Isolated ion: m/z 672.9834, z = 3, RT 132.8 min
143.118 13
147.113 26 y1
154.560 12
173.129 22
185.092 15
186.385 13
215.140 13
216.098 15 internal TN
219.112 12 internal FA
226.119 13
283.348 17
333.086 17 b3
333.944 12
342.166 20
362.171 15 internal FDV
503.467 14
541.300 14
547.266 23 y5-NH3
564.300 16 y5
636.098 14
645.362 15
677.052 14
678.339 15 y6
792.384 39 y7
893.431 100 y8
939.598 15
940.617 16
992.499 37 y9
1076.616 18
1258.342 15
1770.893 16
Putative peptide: GC(+57.02)DFDVFALVTNNTQSTK, probability 90%
Cleavages seen: 7 of 17 | Measured neutral mass: 2015.928 Da

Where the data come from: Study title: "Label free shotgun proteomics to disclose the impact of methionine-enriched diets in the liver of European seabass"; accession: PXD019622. Taxon: Dicentrarchus labrax. Sample conditions: material: liver; time: 85 days of feeding. enzyme=trypsin. Source instrument: Q Exactive.